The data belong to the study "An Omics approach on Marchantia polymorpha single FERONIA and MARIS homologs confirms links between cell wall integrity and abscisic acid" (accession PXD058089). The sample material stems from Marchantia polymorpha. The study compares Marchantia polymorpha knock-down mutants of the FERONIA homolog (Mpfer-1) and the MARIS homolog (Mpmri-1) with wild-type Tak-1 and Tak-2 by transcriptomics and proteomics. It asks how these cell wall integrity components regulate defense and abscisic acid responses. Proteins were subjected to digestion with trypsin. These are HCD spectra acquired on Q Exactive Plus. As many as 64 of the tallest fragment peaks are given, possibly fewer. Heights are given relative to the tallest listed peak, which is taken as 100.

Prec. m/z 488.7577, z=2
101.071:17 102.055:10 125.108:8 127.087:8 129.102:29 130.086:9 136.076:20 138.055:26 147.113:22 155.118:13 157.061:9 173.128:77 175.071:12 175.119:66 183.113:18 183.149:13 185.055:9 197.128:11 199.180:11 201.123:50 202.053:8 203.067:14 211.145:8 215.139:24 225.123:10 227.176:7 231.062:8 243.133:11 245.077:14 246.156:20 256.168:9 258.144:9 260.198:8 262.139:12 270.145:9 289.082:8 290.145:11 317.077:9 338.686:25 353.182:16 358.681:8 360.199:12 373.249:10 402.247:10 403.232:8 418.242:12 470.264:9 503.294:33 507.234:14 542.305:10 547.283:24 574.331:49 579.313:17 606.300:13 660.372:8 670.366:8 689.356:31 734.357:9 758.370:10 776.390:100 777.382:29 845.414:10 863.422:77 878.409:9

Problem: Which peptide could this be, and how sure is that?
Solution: LSSDATQVR
Confidence: 0.99

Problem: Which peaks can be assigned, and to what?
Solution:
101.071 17 immonium Q
102.055 10 ?
125.108 8 ?
127.087 8 ?
129.102 29 ?
130.086 9 ?
136.076 20 ?
138.055 26 ?
147.113 22 ?
155.118 13 ?
157.061 9 SS-H2O internal
173.128 77 a2
175.071 12 SS internal
175.119 66 y1
183.113 18 b2-H2O
183.149 13 ?
185.055 9 SD-H2O internal
197.128 11 ?
199.180 11 ?
201.123 50 b2
202.053 8 ?
203.067 14 SD internal
211.145 8 ?
215.139 24 ?
225.123 10 ?
227.176 7 ?
231.062 8 ?
243.133 11 ?
245.077 14 ?
246.156 20 ?
256.168 9 ?
258.144 9 ?
260.198 8 ?
262.139 12 ?
270.145 9 b3-H2O
289.082 8 ?
290.145 11 ?
317.077 9 ?
338.686 25 ?
353.182 16 ?
358.681 8 ?
360.199 12 ?
373.249 10 ?
402.247 10 y3
403.232 8 ?
418.242 12 ?
470.264 9 ?
503.294 33 y4
507.234 14 ?
542.305 10 ?
547.283 24 ?
574.331 49 y5
579.313 17 ?
606.300 13 ?
660.372 8 ?
670.366 8 ?
689.356 31 y6
734.357 9 ?
758.370 10 ?
776.390 100 y7
777.382 29 ?
845.414 10 y8-H2O
863.422 77 y8
878.409 9 ?

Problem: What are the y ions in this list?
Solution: y1, y3, y4, y5, y6, y7 and y8.

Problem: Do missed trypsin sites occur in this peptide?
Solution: None present.

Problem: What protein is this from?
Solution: Uncharacterized protein (Mp_3g11830, A0AAF6AZU5), residues 848 to 856; number of other genes with the same peptide: 1.